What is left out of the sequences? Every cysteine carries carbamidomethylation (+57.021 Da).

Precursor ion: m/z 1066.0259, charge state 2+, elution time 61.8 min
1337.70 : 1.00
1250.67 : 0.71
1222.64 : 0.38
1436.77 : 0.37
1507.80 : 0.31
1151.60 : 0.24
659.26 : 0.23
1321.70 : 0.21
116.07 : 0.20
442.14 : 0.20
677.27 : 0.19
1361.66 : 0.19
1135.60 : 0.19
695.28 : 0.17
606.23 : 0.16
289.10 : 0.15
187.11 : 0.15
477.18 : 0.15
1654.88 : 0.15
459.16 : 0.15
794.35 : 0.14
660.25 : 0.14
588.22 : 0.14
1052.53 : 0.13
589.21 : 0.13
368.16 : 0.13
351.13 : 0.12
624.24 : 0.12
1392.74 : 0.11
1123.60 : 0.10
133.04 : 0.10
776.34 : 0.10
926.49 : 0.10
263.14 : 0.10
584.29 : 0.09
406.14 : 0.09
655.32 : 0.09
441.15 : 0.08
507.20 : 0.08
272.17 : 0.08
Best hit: STGCAFAVSPNLRPMQQVAP (confidence 99%)
Precursor error: +1.0 ppm
From protein: Succinyl-CoA:3-ketoacid coenzyme A transferase 2, mitochondrial (OXCT2, Q9BYC2)
Protein positions: 498-517
Neutral mass: 2130.037 Da
Order not fixed by the main ion series: S1-C4, P10-L12, P14-V18
Peak annotations: 116.07 y1, 133.04 imm(C(cam)), 187.11 y2, 289.10 internal GCA, 406.14 b4, 459.16 b5-H2O, 477.18 b5, 584.29 internal PMQQV, 606.23 b6-H2O, 624.24 b6, 655.32 internal PMQQVA, 677.27 b7-H2O, 695.28 b7, 776.34 b8-H2O, 794.35 b8, 926.49 y8, 1250.67 y11, 1337.70 y12, 1361.66 b13, 1436.77 y13, 1507.80 y14, 1654.88 y15

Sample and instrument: Species: Homo sapiens. Fragmented using HCD.